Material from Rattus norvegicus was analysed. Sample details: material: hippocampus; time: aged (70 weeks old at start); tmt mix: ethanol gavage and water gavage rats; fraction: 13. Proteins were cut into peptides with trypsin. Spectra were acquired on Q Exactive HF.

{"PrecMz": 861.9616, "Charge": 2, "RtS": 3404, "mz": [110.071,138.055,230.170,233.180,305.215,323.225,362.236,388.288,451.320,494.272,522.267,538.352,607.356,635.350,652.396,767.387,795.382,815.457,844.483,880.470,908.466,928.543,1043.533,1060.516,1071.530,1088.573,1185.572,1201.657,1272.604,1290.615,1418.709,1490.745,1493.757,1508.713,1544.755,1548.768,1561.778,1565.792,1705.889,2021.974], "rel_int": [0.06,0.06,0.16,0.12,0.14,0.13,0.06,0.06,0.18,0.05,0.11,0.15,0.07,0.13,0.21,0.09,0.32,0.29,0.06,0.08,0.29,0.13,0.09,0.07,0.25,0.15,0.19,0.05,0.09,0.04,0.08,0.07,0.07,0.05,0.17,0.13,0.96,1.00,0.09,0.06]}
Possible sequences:
* (tmtpro)-GC(cam)LC(cam)LYNSK(tmtpro)	0.99
Mods: a TMTpro tag on the N-terminus, carbamidomethylation on C2, carbamidomethylation on C4 and a TMTpro tag on K9
Formula: C62[13C]14H125N15[15N]4O21S2
Matched intensity: 48%
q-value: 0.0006
Observed mass: 1721.909 Da
Termini: one end was not made by the enzyme
Order taken from the database: none
Fragment matches: 305.215 is intact tag | 362.236 is b1 | 451.320 is y1 | 494.272 is a2 | 522.267 is b2 | 538.352 is y2 | 607.356 is a3 | 635.350 is b3 | 652.396 is y3 | 767.387 is a4 | 795.382 is b4 | 815.457 is y4 | 880.470 is a5 | 908.466 is b5 | 928.543 is y5 | 1043.533 is a6 | 1071.530 is b6 | 1088.573 is y6 | 1185.572 is b7 | 1201.657 is y7 | 1272.604 is b8